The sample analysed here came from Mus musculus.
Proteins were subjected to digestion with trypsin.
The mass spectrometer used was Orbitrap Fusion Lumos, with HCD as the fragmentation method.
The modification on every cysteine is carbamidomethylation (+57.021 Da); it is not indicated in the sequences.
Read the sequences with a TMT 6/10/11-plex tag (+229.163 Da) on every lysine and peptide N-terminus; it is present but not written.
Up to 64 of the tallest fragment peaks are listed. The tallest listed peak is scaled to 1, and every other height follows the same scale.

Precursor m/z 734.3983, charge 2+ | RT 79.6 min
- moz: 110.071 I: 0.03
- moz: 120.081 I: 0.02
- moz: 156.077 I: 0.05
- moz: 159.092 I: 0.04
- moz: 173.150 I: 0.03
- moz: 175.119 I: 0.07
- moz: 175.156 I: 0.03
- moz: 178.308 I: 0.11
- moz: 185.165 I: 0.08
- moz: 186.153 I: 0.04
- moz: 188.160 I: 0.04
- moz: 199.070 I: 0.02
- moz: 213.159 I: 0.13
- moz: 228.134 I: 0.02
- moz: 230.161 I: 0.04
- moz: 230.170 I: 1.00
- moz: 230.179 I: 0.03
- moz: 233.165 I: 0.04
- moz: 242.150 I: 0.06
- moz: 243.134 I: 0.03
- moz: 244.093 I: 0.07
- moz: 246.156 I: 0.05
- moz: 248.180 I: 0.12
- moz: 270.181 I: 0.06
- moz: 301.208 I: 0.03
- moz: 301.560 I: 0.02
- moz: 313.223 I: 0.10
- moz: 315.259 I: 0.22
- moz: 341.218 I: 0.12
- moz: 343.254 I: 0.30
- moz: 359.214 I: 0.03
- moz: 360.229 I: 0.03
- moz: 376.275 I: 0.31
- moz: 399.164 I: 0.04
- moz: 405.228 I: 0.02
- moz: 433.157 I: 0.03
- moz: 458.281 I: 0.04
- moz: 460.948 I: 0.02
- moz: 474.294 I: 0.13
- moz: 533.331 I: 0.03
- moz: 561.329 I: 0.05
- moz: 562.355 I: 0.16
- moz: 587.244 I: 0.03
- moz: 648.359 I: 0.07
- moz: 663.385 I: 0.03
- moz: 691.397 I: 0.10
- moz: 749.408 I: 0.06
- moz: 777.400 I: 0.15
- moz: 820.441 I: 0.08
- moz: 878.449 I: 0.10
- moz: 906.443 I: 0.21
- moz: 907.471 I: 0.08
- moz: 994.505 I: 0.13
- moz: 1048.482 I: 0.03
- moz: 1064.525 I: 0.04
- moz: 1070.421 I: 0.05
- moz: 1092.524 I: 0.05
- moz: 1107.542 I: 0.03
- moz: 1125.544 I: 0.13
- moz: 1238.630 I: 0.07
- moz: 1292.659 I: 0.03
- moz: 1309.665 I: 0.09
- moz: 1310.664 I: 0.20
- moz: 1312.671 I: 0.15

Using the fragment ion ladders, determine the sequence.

With m/z 734.3983 and charge 2+, the precursor has a neutral mass of 1466.782 Da.

With water plus a proton (19.018) as the starting point, the y ladder from the C-terminus reads:
y1 376.275: +357.257 = K(+229.16)
y2 562.355: +186.080 = W
y3 691.397: +129.042 = E
y4 820.441: +129.044 = E
y5 907.471: +87.030 = S
y6 994.505: +87.034 = S
y7 1125.544: +131.039 = M
What remains between the final y ion and the whole peptide (MH+)? 342.25 = L/I with the terminal +229.16

b-ion series, N-terminus onward, starting at 1.007 (a proton):
b1 343.254: +342.247 = L/I with the terminal +229.16
b2 474.294: +131.040 = M
b3 561.329: +87.035 = S
b4 648.359: +87.030 = S
b5 777.400: +129.041 = E
b6 906.443: +129.043 = E
b7 1092.524: +186.081 = W
From the last b ion up to MH+ less water: 357.25 = K(+229.16)

The matched peptide reads LMSSEEWK and has a calculated mass of 1466.784 Da. Telling L from I takes more than these masses.

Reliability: 99%
Fragment assignments: [(230.17, "tag ion"), (376.28, "y1+"), (343.25, "b1+"), (315.26, "a1+"), (906.44, "b6+"), (562.36, "y2+"), (777.40, "b5+"), (1125.54, "y7+"), (474.29, "b2+"), (994.51, "y6+"), (691.40, "y3+"), (878.45, "a6+"), (907.47, "y5+"), (820.44, "y4+"), (648.36, "b4+"), (749.41, "a5+"), (561.33, "b3+"), (1092.52, "b7+"), (1064.53, "a7+"), (159.09, "Imm-W"), (533.33, "a3+"), (433.16, "int. SSEE"), (1107.54, "y7-H2O+")]